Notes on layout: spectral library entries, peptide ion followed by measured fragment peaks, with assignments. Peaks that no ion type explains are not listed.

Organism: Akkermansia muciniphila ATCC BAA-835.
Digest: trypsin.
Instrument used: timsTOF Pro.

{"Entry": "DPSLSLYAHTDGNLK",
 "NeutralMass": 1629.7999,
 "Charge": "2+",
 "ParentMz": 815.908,
 "ms2": [[213.084, 11, "b2"], [300.117, 14, "b3"], [392.696, 13, "y7++"], [395.196, 24, "b4-H2O"], [482.220, 24, "b5-H2O"], [500.229, 25, "b5"], [595.307, 28, "b6-H2O"], [630.306, 11, "y6-NH3"], [647.338, 25, "y6"], [749.887, 20, "y14-NH3++"], [776.373, 47, "b7"], [784.394, 38, "y7"], [855.426, 33, "y8"], [1018.492, 41, "y9"], [1418.698, 11, "y13"], [1515.767, 151, "y14"], [1630.800, 999, "precursor"]]}
Chance of being right: 99%

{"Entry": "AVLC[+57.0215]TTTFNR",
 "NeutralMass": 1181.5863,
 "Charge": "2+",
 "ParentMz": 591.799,
 "ms2": [[274.122, 49, "internal LC[+57.0215]"], [284.199, 87, "b3"], [289.161, 24, "y2"], [373.188, 21, "internal VLC[+57.0215]"], [436.229, 86, "y3"], [527.263, 20, "b5-H2O"], [537.276, 261, "y4"], [545.276, 15, "b5"], [556.278, 31, "y9++"], [582.791, 18, "precursor-H2O++"], [583.290, 46, "precursor-NH3++"], [628.308, 24, "b6-H2O"], [638.323, 477, "y5"], [721.360, 63, "y6-H2O"], [722.344, 14, "y6-NH3"], [729.353, 15, "b7-H2O"], [739.369, 999, "y6"], [881.388, 69, "y7-H2O"], [882.369, 15, "y7-NH3"], [899.400, 971, "y7"], [994.475, 88, "y8-H2O"], [1012.484, 982, "y8"], [1182.587, 224, "precursor"]]}
Chance of being right: 99%

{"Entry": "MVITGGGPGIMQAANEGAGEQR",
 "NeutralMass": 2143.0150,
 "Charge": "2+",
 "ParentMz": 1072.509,
 "ms2": [[344.197, 28, "b3"], [445.241, 13, "b4"], [489.241, 38, "y4"], [598.297, 60, "b7-H2O"], [616.310, 16, "b7"], [617.296, 67, "y6"], [746.337, 52, "y7"], [764.869, 40, "y15++"], [770.382, 18, "b9"], [793.357, 19, "y16++"], [850.395, 23, "y18++"], [850.897, 26, "y18++ 13C"], [860.389, 12, "y8"], [883.459, 73, "b10"], [900.919, 45, "y19++"], [931.417, 14, "y9"], [1002.451, 24, "y10"], [1014.523, 13, "b11"], [1063.991, 49, "precursor-NH3++"], [2144.014, 999, "precursor"]]}
Chance of being right: 99%